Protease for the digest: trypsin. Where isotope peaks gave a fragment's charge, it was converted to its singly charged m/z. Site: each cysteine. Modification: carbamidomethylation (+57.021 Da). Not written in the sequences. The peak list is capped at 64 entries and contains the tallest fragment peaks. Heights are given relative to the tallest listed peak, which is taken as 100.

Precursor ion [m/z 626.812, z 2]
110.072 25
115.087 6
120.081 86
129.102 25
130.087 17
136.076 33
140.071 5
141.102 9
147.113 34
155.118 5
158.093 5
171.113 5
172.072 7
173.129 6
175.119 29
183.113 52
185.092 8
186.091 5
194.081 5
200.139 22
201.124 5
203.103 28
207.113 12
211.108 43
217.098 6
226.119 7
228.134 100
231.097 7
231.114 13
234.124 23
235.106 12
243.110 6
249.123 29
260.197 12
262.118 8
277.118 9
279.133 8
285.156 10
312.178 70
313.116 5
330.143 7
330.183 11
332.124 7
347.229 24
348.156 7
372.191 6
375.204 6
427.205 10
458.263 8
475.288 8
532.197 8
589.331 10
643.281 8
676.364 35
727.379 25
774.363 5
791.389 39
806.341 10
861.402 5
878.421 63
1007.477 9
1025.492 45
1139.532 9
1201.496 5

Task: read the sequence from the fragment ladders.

The precursor is at m/z 626.812, its charge is 2+, and its neutral mass is 1251.609 Da.

y series, reading in from the C-terminus, initial value water plus a proton (19.018):
y1 147.113: +128.095 = K
y2 260.197: +113.084 = L/I
y3 347.229: +87.032 = S
y4 475.288: +128.059 = Q
y5 589.331: +114.043 = N
y6 676.364: +87.033 = S
y7 791.389: +115.025 = D
y8 878.421: +87.032 = S
y9 1025.492: +147.071 = F
y10 1139.532: +114.040 = N
Beyond the last y ion, up to the whole peptide (MH+): 113.08 = L/I

In the b series, reading runs from the N-terminus and begins at a proton (1.007):
b2 228.134: +227.127 = a gap, perhaps A + R, or L/I + N, or Q + V
b3 375.204: +147.070 = F

The match is LNFSDSNQSLK (calculated mass 1251.610 Da). The ladders do not distinguish L from I.

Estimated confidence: very high
Fragment ions: immonium F = 120.08, y1-H2O = 129.10, y1-NH3 = 130.09, y1 = 147.11, int SL-CO = 173.13, int SL-H2O = 183.11, a2 = 200.14, int SL = 201.12, int FS-CO = 207.11, b2-NH3 = 211.11, int FS-H2O = 217.10, b2 = 228.13, int NF-CO = 234.12, int FS = 235.11, int NQ = 243.11, y2 = 260.20, int NF = 262.12, int SNQ = 330.14, y3 = 347.23, b3 = 375.20, y4-NH3 = 458.26, y4 = 475.29, y5 = 589.33, y6 = 676.36, y7-NH3 = 774.36, y7 = 791.39, y8-NH3 = 861.40, y8 = 878.42, y9-H2O = 1007.48, y9 = 1025.49, y10 = 1139.53